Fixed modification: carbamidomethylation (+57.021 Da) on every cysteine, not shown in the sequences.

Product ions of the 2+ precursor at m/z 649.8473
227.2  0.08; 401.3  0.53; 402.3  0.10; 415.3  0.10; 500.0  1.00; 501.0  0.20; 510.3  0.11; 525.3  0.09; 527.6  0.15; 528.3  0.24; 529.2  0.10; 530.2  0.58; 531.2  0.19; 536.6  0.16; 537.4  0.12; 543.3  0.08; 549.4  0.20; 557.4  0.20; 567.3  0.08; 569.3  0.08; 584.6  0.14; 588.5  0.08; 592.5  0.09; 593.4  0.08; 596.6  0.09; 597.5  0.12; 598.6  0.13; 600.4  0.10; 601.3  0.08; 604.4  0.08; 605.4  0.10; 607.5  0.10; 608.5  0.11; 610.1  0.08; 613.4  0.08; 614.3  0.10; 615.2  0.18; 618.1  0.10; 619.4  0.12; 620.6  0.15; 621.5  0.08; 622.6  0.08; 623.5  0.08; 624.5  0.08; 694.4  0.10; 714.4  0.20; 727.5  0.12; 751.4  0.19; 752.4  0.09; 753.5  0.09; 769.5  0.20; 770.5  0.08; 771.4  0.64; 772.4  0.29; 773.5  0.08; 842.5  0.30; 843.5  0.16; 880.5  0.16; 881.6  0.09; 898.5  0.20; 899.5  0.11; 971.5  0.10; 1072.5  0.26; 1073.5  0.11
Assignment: ILTEAGALEPER
P(correct): 99%
Monoisotopic mass: 1297.6878 Da; Precursor error: -6.0 ppm; Share of listed intensity explained: 50%; From protein: Urease accessory protein UreG (ureG, Q88J00); Neutral mass: 1297.680 Da
Peak assignments:
ion	m/z
b2	227.2
y3	401.3
y3+i	402.3
b5-H2O	510.3
b5	528.3
b5+i	529.2
y4	530.2
y4+i	531.2
b6-H2O	567.3
y6	714.4
b8-H2O	751.4
b8-H2O+i	752.4
b8	769.5
b8+i	770.5
y7	771.4
y7+i	772.4
y8	842.5
y8+i	843.5
b9-H2O	880.5
b9-H2O+i	881.6
b9	898.5
b9+i	899.5
y9	971.5
y10	1072.5
y10+i	1073.5

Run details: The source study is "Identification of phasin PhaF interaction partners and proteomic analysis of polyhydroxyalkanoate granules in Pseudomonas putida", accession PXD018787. The sample was prepared from Pseudomonas putida KT2440. Recorded for this sample: strain: KT2440; material: PHA granules; medium: M63 nitrogen-limited minimal medium with 15 mM sodium octanoate; time: 24 hours; extract: sucrose gradient granule isolation. The proteins underwent trypsin digestion. Peptides were fragmented with CID and the spectra were recorded on LTQ Orbitrap Velos. Fragment m/z values are accurate only to about 0.5.